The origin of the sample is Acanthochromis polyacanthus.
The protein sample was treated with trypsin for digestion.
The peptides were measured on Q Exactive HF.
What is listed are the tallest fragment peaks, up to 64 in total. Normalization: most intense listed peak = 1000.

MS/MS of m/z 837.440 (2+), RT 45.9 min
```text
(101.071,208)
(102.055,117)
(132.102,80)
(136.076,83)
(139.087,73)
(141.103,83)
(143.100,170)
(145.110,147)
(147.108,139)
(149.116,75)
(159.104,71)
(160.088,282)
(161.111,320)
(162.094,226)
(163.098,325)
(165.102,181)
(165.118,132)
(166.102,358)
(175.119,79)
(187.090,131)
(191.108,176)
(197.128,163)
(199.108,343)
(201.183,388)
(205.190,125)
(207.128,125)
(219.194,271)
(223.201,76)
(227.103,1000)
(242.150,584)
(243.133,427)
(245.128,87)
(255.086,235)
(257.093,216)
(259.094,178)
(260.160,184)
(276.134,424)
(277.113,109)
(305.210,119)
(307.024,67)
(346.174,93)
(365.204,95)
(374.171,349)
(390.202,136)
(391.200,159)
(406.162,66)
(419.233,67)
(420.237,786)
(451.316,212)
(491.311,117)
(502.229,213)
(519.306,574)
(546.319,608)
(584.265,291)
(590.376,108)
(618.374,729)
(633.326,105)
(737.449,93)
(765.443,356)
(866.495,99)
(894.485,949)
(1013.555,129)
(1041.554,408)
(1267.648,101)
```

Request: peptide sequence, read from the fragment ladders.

The precursor's neutral mass is 1672.865 Da, given m/z 837.440 and charge 2+.

y series | from C-terminus | start H2O + H+ (19.018):
y1 132.102: +113.084 = L/I
y2 260.160: +128.058 = Q
y? 633.326: +373.166 = an unread stretch
Taking the last y ion from MH+ leaves 1040.55 = an unread stretch

Reading from the N-terminal end, the b series starts at a proton (1.007):
b1 420.237: +419.230 = D with the terminal +304.21
b2 519.306: +99.069 = V
b3 618.374: +99.068 = V
b4 765.443: +147.069 = F
b5 894.485: +129.042 = E
b6 1041.554: +147.069 = F
b8 1267.648: +226.094 = a gap consistent with E + P
Remaining mass between the last b ion and MH+ - H2O: 388.21 = an unread stretch

Given the precursor mass, the b ion at 1267.648 and the y ion at 260.160 break bonds that are 147.07 apart: F

So far the sequence reads (itraq8)-DVVFEF{226.094}FQL, with masses in place of the unread parts. I and L are not distinguished.

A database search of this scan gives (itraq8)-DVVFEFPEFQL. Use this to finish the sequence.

PE weighs 226.095, for the gap of 226.094.
Its calculated mass is 1672.866 Da, and the precursor gives 1672.865.

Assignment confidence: secure, 99%
Labelled peaks:
101.07  imm Q
102.06  imm E
132.10  y1
242.15  y2-H2O
243.13  y2-NH3
260.16  y2
305.21  intact tag
374.17  int EFP
390.20  y3-NH3
420.24  b1
491.31  a2
502.23  int PEFQ
519.31  b2
590.38  a3
618.37  b3
633.33  y5
737.45  a4
765.44  b4
866.50  a5
894.49  b5
1013.56  a6
1041.55  b6
1267.65  b8